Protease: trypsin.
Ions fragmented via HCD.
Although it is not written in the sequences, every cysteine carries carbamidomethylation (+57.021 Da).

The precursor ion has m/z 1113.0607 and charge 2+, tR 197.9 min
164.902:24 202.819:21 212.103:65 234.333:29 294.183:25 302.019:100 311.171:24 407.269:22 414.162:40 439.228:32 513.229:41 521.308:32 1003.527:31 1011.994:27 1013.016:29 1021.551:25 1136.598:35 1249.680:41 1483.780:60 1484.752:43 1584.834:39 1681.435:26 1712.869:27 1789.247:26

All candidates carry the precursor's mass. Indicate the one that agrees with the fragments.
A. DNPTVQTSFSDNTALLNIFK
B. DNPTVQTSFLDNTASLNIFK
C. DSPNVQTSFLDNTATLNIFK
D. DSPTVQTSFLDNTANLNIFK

C

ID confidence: 0.99
Interpreted peaks:
  212.10 int PN
  294.18 y_2
  311.17 int PNV
  407.27 y_3
  414.16 b_4
  439.23 int PNVQ
  513.23 b_5
  521.31 y_4
  1003.53 y_18-NH3++
  1021.55 y_9
  1136.60 y_10
  1249.68 y_11
  1483.78 y_13
  1584.83 y_14
  1712.87 y_15